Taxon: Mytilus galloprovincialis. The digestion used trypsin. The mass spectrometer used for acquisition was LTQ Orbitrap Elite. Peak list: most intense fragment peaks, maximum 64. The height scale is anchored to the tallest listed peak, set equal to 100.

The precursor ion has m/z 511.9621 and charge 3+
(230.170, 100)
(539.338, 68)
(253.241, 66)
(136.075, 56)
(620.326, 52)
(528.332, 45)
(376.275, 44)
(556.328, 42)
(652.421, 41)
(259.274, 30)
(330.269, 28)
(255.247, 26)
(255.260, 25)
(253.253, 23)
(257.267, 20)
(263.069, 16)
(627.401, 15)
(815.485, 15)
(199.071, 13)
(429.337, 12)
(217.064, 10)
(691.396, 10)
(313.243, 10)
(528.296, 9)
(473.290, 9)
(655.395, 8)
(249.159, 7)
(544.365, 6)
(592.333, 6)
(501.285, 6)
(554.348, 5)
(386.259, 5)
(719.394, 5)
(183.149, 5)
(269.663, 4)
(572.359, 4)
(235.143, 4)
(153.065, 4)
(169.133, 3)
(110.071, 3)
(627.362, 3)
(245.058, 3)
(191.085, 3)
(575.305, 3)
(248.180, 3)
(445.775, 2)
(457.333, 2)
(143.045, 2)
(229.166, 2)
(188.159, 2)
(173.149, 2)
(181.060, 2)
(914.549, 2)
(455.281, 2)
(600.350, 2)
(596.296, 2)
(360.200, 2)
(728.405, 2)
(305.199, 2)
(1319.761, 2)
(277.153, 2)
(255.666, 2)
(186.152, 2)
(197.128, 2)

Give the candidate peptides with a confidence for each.
1. M(ox)DK(tmt)VYLYK(tmt)	0.99

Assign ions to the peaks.
136.075 immonium Y
199.071 b(2)-CH4SO
230.170 tag ion
245.058 b(2)-H2O
263.069 b(2)
360.200 b(4)++
376.275 y(1)
539.338 y(2)
556.328 b(3)-CH4SO
572.359 internal-DK(tmt)V
592.333 a(3)
620.326 b(3)
652.421 y(3)
655.395 b(4)-CH4SO
691.396 a(4)
719.394 b(4)
815.485 y(4)
914.549 y(5)

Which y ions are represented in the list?
y1, y2, y3, y4 and y5.

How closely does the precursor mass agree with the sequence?
The error is -2.2 ppm, given a calculated m/z of 511.9632.

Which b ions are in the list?
b2, b3 and b4.